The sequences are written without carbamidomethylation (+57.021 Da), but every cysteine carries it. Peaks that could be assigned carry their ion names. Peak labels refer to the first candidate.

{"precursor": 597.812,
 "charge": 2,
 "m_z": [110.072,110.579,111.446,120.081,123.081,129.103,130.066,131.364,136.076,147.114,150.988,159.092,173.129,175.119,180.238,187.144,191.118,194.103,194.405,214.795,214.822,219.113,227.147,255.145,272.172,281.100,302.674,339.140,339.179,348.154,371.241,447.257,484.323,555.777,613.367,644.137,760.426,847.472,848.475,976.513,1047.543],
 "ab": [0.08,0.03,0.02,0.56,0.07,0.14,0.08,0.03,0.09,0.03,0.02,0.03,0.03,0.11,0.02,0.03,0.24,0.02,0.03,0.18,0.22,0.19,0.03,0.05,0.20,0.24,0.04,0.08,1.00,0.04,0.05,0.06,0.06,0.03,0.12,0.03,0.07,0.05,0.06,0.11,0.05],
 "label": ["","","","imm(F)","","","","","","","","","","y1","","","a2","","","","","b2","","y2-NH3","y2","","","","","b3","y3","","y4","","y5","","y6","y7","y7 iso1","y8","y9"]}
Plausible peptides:
1) FAESFELVPR [very high]
Explained intensity: 43% | Backbone bonds with an ion: 9 of 9 | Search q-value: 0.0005 | Protein's organism: Brachypodium distachyon

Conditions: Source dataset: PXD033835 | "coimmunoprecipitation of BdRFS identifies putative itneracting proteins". The biological material was derived from Brachypodium distachyon. Protease for the digest: trypsin. Analysis was carried out on Q Exactive HF. Where isotope peaks gave a fragment's charge, it was converted to its singly charged m/z.